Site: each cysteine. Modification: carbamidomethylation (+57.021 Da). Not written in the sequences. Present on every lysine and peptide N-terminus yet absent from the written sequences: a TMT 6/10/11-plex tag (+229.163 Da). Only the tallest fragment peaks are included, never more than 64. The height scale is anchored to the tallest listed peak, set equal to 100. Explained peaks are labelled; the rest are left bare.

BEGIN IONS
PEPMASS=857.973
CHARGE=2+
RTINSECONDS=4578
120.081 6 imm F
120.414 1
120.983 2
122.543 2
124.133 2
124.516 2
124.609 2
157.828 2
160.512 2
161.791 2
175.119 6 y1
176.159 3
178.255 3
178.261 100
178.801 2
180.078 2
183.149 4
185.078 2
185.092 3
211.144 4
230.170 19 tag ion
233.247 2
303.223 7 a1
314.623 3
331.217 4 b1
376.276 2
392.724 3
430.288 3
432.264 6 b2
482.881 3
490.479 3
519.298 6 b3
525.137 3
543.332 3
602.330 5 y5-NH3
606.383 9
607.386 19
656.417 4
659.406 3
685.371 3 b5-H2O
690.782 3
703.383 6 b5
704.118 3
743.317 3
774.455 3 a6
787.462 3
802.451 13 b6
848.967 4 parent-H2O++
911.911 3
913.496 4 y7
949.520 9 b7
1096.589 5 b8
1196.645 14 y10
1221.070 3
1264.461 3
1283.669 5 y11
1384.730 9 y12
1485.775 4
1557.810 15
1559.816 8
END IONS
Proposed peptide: TTSPSVFFPLFSR (confidence 0.99)
Theoretical neutral mass: 1713.9293 Da

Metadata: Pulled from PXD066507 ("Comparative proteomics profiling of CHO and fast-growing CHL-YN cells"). The biological source of the sample is Cricetulus griseus. Experimental condition: tmt channels: CHO-K1-IgG cells, CHL-YN-IgG cells, lung tissue (triplicates); fraction: 23. The proteins were cleaved with trypsin. Instrument = Orbitrap Fusion Lumos; fragmentation = HCD.